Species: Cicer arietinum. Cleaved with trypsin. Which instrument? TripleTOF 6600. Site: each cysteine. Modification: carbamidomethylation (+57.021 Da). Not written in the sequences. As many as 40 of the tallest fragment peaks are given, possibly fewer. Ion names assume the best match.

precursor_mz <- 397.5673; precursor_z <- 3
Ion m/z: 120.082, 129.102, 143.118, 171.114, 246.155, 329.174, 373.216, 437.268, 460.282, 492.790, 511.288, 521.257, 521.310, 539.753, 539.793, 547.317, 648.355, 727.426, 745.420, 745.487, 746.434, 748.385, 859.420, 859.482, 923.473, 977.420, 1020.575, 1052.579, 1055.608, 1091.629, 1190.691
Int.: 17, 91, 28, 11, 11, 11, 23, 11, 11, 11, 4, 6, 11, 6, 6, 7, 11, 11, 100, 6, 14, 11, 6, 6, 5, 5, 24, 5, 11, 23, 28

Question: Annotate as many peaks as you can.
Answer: y2+ (246.155), y4+ (460.282), y5+ (547.317), y6+ (648.355), y7+ (745.420), y7++ (373.216), y8++ (437.268), y9+ (1020.575), y10+ (1091.629), b2+ (171.114), a2+ (143.118), parent+ (1190.691), imm(F) (120.082)

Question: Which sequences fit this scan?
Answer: VAFKPTSTIAR [almost certain]

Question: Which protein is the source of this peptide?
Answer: Chorismate synthase (LOC101490158, A0A1S2XXY1), residues 350 to 360.